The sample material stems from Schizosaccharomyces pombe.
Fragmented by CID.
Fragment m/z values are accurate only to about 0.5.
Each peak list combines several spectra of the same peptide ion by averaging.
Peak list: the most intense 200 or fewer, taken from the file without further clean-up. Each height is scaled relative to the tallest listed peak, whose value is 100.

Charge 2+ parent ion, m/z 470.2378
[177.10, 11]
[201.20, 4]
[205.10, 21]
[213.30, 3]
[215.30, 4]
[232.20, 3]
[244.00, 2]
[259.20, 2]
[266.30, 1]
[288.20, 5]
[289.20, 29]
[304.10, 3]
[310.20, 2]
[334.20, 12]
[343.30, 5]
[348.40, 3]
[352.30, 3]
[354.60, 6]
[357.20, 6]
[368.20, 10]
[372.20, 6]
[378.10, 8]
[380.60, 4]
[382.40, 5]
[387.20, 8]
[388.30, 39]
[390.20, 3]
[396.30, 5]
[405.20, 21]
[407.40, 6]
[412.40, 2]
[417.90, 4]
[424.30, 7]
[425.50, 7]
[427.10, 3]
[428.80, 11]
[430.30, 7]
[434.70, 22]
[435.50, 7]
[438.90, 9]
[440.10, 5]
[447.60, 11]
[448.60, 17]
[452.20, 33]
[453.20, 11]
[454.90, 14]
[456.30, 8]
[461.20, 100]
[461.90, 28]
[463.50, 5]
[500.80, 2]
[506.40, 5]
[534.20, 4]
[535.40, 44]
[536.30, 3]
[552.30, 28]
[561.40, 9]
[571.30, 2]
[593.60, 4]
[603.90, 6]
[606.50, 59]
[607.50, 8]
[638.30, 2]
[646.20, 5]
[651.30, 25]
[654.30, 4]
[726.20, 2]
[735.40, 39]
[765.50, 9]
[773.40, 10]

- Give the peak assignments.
  289.20 -> y2 +NR; 388.30 -> y3 +V; 535.40 -> y4 +F; 606.50 -> y5 +A; 735.40 -> y6 +E; 368.20 -> y6++; 205.10 -> b2 +GF; 334.20 -> b3 +E; 405.20 -> b4 +A; 552.30 -> b5 +F; 651.30 -> b6 +V; 765.50 -> b7 +N; 387.20 -> b4-H2O; 534.20 -> b5-H2O; 177.10 -> a2; 461.20 -> p-H2O++; 536.30 -> y4 isotope; 607.50 -> y5 isotope

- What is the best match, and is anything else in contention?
  1. GFEAFVNR: high